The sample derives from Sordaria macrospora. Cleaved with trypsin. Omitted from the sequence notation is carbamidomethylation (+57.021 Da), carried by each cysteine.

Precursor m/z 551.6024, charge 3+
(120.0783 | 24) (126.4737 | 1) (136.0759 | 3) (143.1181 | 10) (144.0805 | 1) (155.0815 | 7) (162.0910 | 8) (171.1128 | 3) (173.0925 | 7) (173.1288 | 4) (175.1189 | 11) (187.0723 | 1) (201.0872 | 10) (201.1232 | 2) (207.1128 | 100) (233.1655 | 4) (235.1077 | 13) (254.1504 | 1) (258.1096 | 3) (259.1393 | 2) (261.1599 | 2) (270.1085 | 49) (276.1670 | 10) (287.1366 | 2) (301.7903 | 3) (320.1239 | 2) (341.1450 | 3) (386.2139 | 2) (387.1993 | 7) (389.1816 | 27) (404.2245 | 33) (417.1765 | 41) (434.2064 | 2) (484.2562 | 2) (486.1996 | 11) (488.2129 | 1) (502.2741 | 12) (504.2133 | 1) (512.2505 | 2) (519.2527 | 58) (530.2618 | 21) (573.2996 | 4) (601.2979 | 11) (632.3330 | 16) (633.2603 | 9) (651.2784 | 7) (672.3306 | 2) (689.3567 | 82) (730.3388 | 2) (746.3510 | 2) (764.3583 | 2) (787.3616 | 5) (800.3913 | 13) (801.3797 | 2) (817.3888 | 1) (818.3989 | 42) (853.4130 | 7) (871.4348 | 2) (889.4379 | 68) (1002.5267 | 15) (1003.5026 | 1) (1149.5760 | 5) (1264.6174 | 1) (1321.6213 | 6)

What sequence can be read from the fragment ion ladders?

Charge 3+ and m/z 551.6024 put the neutral mass of the precursor at 1651.785 Da.

The y-ion series, read from the C-terminus, with a start of 19.018 (water plus a proton):
y1 175.1189: +156.1011 = R
y2 276.1670: +101.0481 = T
y3 404.2245: +128.0575 = Q
y4 519.2527: +115.0282 = D
y5 632.3330: +113.0803 = L/I
y6 689.3567: +57.0237 = G
y7 818.3989: +129.0422 = E
y8 889.4379: +71.0390 = A
y9 1002.5267: +113.0888 = L/I
y11 1264.6174: +262.0907 = a mass that would fit D + F, or M + M
Interval from the last y ion to the full peptide (MH+): 388.18 = an unread stretch

b ladder (N-terminus first), start = proton (1.007):
b2 235.1077: +234.1004 = a mass that would fit A + Y, or F + S, or H + P
b4 389.1816: +154.0739 = a mass that would fit G + P
b5 504.2133: +115.0317 = D
b6 651.2784: +147.0651 = F
b7 764.3583: +113.0799 = L/I

That gives (234.1004 Da)(154.0739 Da)DFLAEGLDQTR; these steps do not settle the rest. L stands for leucine or isoleucine, which have the same mass.

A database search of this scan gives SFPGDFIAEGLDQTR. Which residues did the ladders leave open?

The gap of 234.1004 is SF, calculated 234.100.
The gap of 154.0739 is PG, calculated 154.074.
Whole peptide: calculated 1651.784 Da, measured 1651.785.

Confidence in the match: confident, 99%
Annotation:
207.1128: a2
689.3567: y6
889.4379: y8
519.2527: y4
270.1085: int PGD
818.3989: y7
417.1765: int FPGD
404.2245: y3
389.1816: b4
120.0783: imm(F)
530.2618: int PGDFI
632.3330: y5
1002.5267: y9
800.3913: y7-H2O
235.1077: b2
486.1996: b5-H2O
601.2979: int PGDFIA
175.1189: y1
276.1670: y2
201.0872: int AE
143.1181: int GL-CO
633.2603: b6-H2O
155.0815: int PG
173.0925: int AE-CO
387.1993: y3-NH3
651.2784: b6
233.1655: int FI-CO
171.1128: int GL
258.1096: int AEG
746.3510: b7-H2O
386.2139: y3-H2O
320.1239: int GDF
261.1599: int FI
871.4348: y8-H2O
259.1393: y2-NH3
672.3306: y6-NH3
764.3583: b7
801.3797: y7-NH3
817.3888: b8-H2O
504.2133: b5
1264.6174: y11
187.0723: int EG